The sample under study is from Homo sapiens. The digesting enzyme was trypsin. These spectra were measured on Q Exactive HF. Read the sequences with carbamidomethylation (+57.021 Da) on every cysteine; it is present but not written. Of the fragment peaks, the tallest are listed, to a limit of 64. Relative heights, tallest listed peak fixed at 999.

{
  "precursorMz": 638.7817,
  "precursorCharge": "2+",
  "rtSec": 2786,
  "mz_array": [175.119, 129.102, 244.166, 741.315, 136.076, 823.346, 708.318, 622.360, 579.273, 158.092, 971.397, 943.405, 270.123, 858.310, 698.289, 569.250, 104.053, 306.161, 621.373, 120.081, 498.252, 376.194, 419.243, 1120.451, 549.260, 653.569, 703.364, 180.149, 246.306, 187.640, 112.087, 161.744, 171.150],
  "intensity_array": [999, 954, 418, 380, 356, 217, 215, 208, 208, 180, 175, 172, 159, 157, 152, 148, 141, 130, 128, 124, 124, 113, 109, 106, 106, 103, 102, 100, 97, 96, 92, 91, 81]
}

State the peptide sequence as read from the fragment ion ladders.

The neutral mass of the precursor (m/z 638.7817, 2+) is 1275.549 Da.

Starting from water plus a proton (19.018), the y series reads from the C-terminus:
y1 175.119: +156.101 = R
y2 306.161: +131.042 = M
y3 419.243: +113.082 = L/I
y4 579.273: +160.030 = C(+57.02)
y5 708.318: +129.045 = E
y6 823.346: +115.028 = D
Step from the final y ion to the whole peptide (MH+): 453.21 = residues not identified by this step

Stepping through the b ions from the N-terminus, beginning from a proton (1.007):
b(n) 569.250: +568.243 = residues not identified by this step
b(n) 698.289: +129.039 = E
b(n) 858.310: +160.021 = C(+57.02)
b(n) 971.397: +113.087 = L/I
Remainder from the last b ion to MH+ minus water: 287.15 = perhaps M + R (order unknown)

These singly charged ions give only part of the sequence: [453.21]DECLMR. Read L as L or I.

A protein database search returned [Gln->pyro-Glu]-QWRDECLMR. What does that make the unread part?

The gap of 453.21 is [Gln->pyro-Glu]-QWR, calculated 453.212.
The whole peptide comes to 1275.549 Da, against 1275.549 measured.

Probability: 99%
Ion assignments: 175.119 is y1, 306.161 is y2, 419.243 is y3, 579.273 is y4, 708.318 is y5, 823.346 is y6, 569.250 is b4, 698.289 is b5, 858.310 is b6, 971.397 is b7, 158.092 is y1-NH3, 270.123 is a2, 943.405 is a7, 104.053 is immonium M, 112.087 is immonium R-NH3